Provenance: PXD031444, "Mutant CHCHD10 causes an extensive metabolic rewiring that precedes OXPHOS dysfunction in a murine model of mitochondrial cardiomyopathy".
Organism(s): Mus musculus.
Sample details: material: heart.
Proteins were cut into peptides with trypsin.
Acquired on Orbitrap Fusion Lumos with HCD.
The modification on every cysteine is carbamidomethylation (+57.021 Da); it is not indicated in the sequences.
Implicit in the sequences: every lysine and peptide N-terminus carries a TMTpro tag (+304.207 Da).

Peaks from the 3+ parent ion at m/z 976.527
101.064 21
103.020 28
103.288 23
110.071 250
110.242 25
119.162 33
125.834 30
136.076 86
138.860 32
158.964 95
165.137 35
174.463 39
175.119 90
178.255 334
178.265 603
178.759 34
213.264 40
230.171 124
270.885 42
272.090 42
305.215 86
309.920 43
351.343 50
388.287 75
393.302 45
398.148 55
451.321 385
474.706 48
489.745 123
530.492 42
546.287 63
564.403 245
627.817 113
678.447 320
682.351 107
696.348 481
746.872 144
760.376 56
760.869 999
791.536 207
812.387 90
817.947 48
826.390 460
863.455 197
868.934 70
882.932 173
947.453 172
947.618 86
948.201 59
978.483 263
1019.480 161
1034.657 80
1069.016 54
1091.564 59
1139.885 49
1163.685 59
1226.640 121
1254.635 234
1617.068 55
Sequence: TREGN(+0.98)DLYHEMIESGVINLK [very likely, 85%]; or other [long shot, 15%]
PTMs: deamidation on N5
Chemical formula: C115[13C]14H209N29[15N]4O41S
Explained intensity: 67%
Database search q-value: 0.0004
Precursor neutral mass: 2926.559 Da
Fragment matches: 760.869 [b10²⁺], 696.348 [b9²⁺], 826.390 [b11²⁺], 451.321 [y1], 678.447 [y3], 978.483 [b6], 110.071 [H immonium], 564.403 [y2], 1254.635 [b8], 791.536 [y4], 863.455 [b5], 882.932 [b12²⁺], 947.453 [b13²⁺], 1019.480 [b15²⁺], 489.745 [b6²⁺], 1226.640 [a8], 627.817 [b8²⁺], 305.215 [whole tag], 947.618 [y6], 136.076 [Y immonium], 1034.657 [y7], 546.287 [b7²⁺], 1091.564 [b7], 398.148 [internal HEM], 1069.016 [b16²⁺]